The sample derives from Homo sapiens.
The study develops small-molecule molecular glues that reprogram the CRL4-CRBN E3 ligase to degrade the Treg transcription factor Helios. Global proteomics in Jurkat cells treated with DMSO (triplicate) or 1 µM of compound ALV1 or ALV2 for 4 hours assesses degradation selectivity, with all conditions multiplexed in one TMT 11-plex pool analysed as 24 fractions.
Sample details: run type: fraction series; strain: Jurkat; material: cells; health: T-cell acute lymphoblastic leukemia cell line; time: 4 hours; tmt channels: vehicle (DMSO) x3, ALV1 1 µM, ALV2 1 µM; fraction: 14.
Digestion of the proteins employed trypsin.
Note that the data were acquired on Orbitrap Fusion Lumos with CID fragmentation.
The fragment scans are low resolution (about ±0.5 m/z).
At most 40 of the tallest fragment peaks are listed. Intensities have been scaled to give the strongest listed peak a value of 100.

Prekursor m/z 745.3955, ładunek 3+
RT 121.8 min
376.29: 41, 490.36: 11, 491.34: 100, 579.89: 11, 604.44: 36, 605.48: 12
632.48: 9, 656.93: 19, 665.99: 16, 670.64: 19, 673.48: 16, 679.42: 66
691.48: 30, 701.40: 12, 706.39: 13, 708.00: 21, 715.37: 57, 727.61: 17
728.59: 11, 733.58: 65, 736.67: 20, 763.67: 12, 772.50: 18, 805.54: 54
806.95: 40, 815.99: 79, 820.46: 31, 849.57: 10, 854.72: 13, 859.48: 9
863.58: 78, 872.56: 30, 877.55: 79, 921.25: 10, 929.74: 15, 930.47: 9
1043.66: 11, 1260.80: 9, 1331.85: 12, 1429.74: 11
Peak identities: 376.29: y1, 491.34: y2, 604.44: y3, 691.48: y4, 805.54: y5, 1260.80: y10, 679.42: y11²⁺, 708.00: y12²⁺, 929.74: y16²⁺, 490.36: b2, 733.58: b4, 820.46: b5, 877.55: b6, 579.89: b9²⁺, 665.99: b11²⁺, 1429.74: b12, 715.37: b12²⁺, 772.50: b13²⁺, 872.56: b15²⁺, 673.48: y4-H2O, 670.64: y11-H2O²⁺, 859.48: b6-H2O, 656.93: b11-H2O²⁺, 706.39: b12-H2O²⁺, 763.67: b13-H2O²⁺, 863.58: b15-H2O²⁺, 849.57: a6, 921.25: b16-H2O²⁺ or y16-NH3²⁺
Peptide: [TMT6plex]-FLDQSGPPSGDVNSLDK[TMT6plex]
Conf.: very strong
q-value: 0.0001
Protein's organism: Homo sapiens
Measured neutral mass: 2233.165 Da
Order taken from the database: D3-Q4, P8-S9, G10-D11